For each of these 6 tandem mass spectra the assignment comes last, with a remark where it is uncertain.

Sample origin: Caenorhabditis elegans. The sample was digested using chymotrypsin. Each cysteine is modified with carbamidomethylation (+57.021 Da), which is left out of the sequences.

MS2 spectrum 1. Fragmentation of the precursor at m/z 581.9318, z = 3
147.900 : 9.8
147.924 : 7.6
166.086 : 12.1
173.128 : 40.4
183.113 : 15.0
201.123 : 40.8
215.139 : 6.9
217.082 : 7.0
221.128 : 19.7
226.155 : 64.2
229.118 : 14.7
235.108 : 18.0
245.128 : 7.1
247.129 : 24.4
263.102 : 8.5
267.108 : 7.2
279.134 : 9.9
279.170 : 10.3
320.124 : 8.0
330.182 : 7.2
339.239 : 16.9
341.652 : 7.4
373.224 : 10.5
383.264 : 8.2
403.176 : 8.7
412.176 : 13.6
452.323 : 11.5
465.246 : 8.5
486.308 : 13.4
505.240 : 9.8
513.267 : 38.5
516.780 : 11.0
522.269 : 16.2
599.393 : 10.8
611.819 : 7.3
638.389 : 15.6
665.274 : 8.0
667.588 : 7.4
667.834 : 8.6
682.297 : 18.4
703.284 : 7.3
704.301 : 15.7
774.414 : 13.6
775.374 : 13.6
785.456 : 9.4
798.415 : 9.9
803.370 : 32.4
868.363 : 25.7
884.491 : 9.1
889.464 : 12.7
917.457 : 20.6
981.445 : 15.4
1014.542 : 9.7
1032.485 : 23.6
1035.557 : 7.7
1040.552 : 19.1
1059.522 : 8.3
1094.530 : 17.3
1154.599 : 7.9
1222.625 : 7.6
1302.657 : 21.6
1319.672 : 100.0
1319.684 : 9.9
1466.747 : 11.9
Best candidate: unidentified

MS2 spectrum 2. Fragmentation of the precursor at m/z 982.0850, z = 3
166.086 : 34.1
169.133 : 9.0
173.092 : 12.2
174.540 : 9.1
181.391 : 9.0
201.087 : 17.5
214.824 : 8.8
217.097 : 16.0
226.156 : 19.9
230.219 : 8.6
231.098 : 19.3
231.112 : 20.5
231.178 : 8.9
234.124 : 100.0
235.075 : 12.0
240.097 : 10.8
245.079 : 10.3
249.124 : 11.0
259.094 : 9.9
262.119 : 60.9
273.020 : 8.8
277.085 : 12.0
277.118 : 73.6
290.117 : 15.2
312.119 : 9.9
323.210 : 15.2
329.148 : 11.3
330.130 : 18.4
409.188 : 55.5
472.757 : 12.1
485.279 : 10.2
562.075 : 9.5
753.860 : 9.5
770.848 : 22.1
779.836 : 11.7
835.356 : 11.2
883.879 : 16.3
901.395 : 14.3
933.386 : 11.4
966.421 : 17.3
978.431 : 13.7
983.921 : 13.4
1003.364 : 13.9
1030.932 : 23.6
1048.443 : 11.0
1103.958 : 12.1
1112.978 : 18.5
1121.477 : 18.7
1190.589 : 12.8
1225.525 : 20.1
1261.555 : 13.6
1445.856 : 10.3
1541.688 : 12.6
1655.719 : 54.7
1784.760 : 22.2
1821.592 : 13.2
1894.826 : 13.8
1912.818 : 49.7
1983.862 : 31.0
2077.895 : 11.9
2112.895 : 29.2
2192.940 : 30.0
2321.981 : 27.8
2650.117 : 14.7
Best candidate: NFFEPPKSKDERNEDEDDEQAEEF (prob. 90%)
Fragment assignments: 166.09 [y1], 234.12 [a2], 262.12 [b2], 277.12 [y2-H2O], 312.12 [AEE-H2O internal], 323.21 [PPK internal], 329.15 [EQA internal], 330.13 [AEE internal], 409.19 [b3], 1190.59 [b10], 1225.53 [b20^2], 2077.90 [b17], 2192.94 [b18], 2321.98 [b19], 2650.12 [b22]

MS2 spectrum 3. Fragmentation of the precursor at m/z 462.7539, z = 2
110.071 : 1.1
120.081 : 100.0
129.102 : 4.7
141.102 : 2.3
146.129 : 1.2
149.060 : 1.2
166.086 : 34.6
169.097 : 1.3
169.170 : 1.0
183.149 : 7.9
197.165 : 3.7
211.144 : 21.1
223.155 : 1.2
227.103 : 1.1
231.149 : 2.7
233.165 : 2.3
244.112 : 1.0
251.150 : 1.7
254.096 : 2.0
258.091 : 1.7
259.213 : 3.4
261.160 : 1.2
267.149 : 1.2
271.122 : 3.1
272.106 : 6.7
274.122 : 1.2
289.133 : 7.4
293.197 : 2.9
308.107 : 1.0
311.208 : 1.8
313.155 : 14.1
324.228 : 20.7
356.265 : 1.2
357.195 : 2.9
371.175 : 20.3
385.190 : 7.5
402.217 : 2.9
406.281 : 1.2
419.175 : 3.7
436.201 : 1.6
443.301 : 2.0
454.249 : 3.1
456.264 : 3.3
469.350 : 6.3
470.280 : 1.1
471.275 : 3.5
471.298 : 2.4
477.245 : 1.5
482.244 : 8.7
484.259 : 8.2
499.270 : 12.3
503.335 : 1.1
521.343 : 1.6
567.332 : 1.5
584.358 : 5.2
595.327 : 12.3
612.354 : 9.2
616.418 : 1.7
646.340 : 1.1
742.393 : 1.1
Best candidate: KCPIIFF (prob. 65%)
Fragment assignments: 120.08 [Imm-F], 166.09 [y1], 183.15 [PI-CO internal], 211.14 [PI internal], 233.17 [IF-CO internal], 258.09 [CP internal], 261.16 [IF internal], 271.12 [b2-H2O], 272.11 [b2-NH3], 289.13 [b2], 313.16 [y2], 324.23 [PII internal], 371.18 [CPI internal], 471.28 [a4], 471.30 [PIIF internal], 482.24 [b4-NH3], 484.26 [CPII internal], 499.27 [b4], 584.36 [a5], 595.33 [b5-NH3], 612.35 [b5], 742.39 [b6-NH3]

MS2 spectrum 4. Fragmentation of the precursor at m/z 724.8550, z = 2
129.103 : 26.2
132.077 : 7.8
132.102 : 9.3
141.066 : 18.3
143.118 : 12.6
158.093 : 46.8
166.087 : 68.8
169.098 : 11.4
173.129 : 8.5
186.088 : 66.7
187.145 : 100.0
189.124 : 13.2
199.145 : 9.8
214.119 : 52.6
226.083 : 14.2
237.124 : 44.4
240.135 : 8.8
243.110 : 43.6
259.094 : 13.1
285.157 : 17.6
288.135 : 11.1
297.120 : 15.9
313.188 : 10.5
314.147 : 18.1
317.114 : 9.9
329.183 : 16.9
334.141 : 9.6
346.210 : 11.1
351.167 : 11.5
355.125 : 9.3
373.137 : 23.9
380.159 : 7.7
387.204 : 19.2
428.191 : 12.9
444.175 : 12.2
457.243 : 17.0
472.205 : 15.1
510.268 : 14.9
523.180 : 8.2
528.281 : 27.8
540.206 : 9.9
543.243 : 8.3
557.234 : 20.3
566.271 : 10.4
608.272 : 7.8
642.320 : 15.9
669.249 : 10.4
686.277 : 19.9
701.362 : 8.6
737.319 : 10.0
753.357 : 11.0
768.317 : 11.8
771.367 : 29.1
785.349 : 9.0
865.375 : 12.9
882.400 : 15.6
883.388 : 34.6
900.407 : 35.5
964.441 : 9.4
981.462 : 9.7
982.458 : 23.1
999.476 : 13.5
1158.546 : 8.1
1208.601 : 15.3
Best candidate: TINQANEEVVNAF (prob. 99%)
Fragment assignments: 158.09 [AN-CO internal], 166.09 [y1], 186.09 [AN internal], 187.15 [a2], 199.15 [VV internal], 214.12 [VN internal], 237.12 [y2], 243.11 [NQ internal], 259.09 [EE internal], 285.16 [VNA internal], 313.19 [VVN internal], 314.15 [NQA internal], 329.18 [b3], 334.14 [y3-NH3], 351.17 [y3], 355.13 [NEE-H2O internal], 373.14 [NEE internal], 428.19 [NQAN internal], 444.18 [ANEE internal], 457.24 [b4], 472.21 [NEEV internal], 510.27 [b5-H2O], 528.28 [b5], 642.32 [b6], 753.36 [b7-H2O], 771.37 [b7], 882.40 [b8-H2O], 883.39 [b8-NH3], 900.41 [b8], 981.46 [b9-H2O], 982.46 [b9-NH3], 999.48 [b9]

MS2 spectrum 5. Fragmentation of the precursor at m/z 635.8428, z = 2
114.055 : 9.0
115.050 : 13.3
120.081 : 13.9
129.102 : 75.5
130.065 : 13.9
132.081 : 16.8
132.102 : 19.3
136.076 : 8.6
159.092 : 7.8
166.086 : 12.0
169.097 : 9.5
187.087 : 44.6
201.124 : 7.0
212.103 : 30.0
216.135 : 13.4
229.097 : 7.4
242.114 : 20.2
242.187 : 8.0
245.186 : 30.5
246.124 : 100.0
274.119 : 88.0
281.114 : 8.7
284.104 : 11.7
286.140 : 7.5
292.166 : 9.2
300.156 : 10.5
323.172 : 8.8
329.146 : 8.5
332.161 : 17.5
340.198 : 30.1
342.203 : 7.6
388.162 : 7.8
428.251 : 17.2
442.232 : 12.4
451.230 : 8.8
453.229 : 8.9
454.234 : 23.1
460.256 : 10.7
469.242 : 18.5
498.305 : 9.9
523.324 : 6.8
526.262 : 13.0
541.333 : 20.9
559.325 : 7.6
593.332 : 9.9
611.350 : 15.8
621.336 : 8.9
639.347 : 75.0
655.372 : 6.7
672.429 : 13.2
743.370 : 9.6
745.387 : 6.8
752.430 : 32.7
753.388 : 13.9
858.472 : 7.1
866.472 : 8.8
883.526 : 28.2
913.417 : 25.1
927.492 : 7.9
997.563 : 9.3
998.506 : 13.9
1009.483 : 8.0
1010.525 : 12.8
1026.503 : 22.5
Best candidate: SWNPNKEGLIL (prob. 90%)
Fragment assignments: 132.10 [y1], 159.09 [Imm-W], 245.19 [y2], 246.12 [a2], 274.12 [b2], 300.16 [EGL internal], 340.20 [PNK internal], 388.16 [b3], 428.25 [KEGL internal], 469.24 [PNKE internal], 526.26 [PNKEG internal], 639.35 [PNKEGL internal], 672.43 [y6], 883.53 [y8], 913.42 [b8], 997.56 [y9], 998.51 [a9], 1009.48 [b9-NH3], 1026.50 [b9]

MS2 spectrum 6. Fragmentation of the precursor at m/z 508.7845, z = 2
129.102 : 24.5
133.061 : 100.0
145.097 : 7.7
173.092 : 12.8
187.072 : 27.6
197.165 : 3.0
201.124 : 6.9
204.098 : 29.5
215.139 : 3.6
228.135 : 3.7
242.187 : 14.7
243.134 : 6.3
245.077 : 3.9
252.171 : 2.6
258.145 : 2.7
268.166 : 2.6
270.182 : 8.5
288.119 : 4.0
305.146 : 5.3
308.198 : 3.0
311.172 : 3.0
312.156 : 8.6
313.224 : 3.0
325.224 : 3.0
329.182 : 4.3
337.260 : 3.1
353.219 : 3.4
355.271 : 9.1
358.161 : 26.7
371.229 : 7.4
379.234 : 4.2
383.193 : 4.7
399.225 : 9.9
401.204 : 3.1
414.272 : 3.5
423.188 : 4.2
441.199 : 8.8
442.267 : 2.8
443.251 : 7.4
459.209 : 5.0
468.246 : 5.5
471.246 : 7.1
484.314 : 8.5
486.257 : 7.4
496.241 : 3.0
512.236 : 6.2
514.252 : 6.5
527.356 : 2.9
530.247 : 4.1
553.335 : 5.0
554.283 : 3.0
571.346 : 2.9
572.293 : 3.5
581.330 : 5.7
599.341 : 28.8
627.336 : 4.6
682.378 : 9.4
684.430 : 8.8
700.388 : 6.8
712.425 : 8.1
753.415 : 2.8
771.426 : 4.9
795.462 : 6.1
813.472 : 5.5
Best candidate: IKIEDITAN (prob. 90%)
Fragment assignments: 133.06 [y1], 145.10 [TA-CO internal], 173.09 [TA internal], 187.07 [y2-NH3], 204.10 [y2], 215.14 [IT internal], 242.19 [b2], 243.13 [IE internal], 245.08 [ED internal], 288.12 [y3-NH3], 305.15 [y3], 337.26 [b3-H2O], 353.22 [KIE-H2O internal], 355.27 [b3], 358.16 [IED internal], 371.23 [KIE internal], 401.20 [y4-NH3], 459.21 [EDIT internal], 471.25 [IEDI internal], 484.31 [b4], 486.26 [KIED internal], 571.35 [a5], 581.33 [b5-H2O], 599.34 [b5], 684.43 [a6], 712.43 [b6], 795.46 [b7-H2O], 813.47 [b7]